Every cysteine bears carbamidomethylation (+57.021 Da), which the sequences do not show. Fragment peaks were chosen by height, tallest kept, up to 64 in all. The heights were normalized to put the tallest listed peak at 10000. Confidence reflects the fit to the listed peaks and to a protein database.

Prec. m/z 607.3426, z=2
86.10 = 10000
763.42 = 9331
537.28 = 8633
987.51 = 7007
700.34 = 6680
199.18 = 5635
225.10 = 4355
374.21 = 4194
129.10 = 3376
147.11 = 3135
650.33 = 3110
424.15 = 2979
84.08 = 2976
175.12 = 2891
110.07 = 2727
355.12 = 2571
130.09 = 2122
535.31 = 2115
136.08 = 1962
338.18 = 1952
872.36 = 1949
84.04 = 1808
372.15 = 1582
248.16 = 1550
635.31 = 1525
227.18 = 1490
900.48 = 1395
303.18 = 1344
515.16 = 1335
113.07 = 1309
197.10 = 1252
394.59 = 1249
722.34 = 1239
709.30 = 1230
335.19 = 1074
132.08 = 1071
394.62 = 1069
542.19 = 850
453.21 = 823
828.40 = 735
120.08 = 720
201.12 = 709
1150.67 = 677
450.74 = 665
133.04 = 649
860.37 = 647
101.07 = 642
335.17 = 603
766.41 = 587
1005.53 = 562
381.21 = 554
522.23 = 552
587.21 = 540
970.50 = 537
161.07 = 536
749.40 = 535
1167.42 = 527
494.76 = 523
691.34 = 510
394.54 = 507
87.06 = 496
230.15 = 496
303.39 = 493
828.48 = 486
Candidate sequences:
- LISHLDSLSTK | near certain, 99%
PTMs: none
Intensity explained: 53%
Cleavages seen: 9 of 10
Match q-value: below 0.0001
Observed mass: 1212.671 Da
Residues the ladder does not order: none
Fragment assignments: 84.08 = immonium K-NH3, 86.10 = immonium L/I, 110.07 = immonium H, 129.10 = y(1)-H2O, 130.09 = y(1)-NH3, 147.11 = y(1), 197.10 = int SH-CO, 199.18 = a(2), 201.12 = int IS, 225.10 = int SH, 227.18 = b(2), 230.15 = y(2)-H2O, 248.16 = y(2), 335.19 = y(3), 338.18 = int ISH, 450.74 = y(8)^2, 453.21 = int SHLD, 535.31 = y(5), 650.33 = y(6), 763.42 = y(7), 766.41 = b(7), 900.48 = y(8), 987.51 = y(9)

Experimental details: The biological source of the sample is Schistosoma mansoni. Proteins were cut into peptides with trypsin. Instrument | Q Exactive HF.